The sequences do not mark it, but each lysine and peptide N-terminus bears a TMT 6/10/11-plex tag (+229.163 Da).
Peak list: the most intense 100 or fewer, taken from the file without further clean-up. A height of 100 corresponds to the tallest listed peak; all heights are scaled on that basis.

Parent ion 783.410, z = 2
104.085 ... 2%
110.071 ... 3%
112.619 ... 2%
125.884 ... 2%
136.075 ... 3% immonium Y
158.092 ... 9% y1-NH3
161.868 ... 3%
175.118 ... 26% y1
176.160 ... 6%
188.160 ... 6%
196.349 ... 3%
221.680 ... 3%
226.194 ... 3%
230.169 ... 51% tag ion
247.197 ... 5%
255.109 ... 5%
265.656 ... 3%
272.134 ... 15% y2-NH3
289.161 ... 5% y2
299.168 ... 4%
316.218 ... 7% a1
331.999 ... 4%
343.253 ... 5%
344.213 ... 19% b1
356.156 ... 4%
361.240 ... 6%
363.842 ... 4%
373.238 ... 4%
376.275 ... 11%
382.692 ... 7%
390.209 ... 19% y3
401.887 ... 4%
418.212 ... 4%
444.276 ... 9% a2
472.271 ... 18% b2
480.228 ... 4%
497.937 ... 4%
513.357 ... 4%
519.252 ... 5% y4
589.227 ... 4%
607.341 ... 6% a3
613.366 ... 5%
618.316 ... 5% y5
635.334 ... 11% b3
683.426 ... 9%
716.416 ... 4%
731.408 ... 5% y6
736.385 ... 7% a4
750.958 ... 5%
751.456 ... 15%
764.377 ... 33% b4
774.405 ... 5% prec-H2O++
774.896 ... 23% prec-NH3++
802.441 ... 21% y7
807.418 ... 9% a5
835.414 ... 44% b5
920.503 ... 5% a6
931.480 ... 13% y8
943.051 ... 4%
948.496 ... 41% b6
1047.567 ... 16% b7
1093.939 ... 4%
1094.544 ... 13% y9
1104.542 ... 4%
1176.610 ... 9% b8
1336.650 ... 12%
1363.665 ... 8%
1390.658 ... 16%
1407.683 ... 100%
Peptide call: NQYEALVETNR
Confidence: 0.99
Runners-up: none close
PTMs: only the fixed ones | Calculated mass: 1564.8048 Da | Bond coverage: 10 of 10 | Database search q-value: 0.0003 | Neutral mass: 1564.805 Da | Residues the ladder does not order: none

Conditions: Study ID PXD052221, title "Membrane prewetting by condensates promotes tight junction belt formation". The biological source of the sample is Canis lupus familiaris. Experimental condition: strain: MDCK-II. Digestion protease: trypsin. MS/MS acquired on Orbitrap Fusion Lumos.